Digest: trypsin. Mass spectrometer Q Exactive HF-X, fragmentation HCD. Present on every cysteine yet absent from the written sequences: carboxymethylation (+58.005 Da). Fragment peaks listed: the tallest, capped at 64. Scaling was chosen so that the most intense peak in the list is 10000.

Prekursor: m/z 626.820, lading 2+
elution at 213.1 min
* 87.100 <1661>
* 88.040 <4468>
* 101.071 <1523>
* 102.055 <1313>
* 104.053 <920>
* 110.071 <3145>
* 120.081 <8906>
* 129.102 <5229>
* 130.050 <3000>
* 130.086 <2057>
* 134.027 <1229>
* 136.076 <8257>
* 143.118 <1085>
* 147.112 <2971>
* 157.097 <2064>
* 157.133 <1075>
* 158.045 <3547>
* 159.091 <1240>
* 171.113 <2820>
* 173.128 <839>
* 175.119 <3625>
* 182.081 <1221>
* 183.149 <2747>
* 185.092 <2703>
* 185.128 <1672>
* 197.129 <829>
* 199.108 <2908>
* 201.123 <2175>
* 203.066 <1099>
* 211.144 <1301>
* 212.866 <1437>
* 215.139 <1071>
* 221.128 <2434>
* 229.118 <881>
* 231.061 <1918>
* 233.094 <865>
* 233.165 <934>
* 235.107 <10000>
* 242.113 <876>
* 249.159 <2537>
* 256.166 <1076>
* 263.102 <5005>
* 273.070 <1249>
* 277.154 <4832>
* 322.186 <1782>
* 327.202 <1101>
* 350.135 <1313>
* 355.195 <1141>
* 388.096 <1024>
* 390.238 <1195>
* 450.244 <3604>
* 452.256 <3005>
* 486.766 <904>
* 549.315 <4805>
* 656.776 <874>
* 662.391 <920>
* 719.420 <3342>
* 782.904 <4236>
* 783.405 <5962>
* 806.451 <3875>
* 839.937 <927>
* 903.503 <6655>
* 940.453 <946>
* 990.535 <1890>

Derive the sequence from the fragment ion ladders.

The neutral mass calculated from the precursor m/z 626.820 and charge 2+ is 1251.625 Da.

With water plus a proton (19.018) as the starting point, the y ladder from the C-terminus reads:
y1 175.119: +156.101 = R
y2 322.186: +147.067 = F
y(n) 450.244: +128.058 = possibly Q, or A + G
y(n) 549.315: +99.071 = V
y(n) 662.391: +113.076 = L/I
y(n) 719.420: +57.029 = G
y(n) 806.451: +87.031 = S
y(n) 903.503: +97.052 = P
y(n) 990.535: +87.032 = S
From the last y ion to the whole peptide (MH+): 262.10 = possibly D + F, or M + M

b ladder as read from the N-terminus, with a proton (1.007) as the base:
b2 263.102: +262.095 = possibly D + F, or M + M
b3 350.135: +87.033 = S

Combined: [262.095]SPSGLV[128.058]FR. These steps give only the mass of each gap. Read L as L or I.

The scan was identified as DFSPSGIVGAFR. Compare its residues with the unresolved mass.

262.095 = DF (calculated 262.095)
128.058 = GA (calculated 128.059)
The whole peptide comes to 1251.625 Da, against 1251.625 measured.

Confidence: very high, 99%
Matched peaks:
88.040: a1
120.081: imm F
175.119: y1
235.107: a2
242.113: int PSG
263.102: b2
322.186: y2
327.202: int GIVG
350.135: b3
355.195: int PSGI
450.244: y4
452.256: y9^2+
486.766: y10-H2O^2+
549.315: y5
662.391: y6
719.420: y7
806.451: y8
903.503: y9
990.535: y10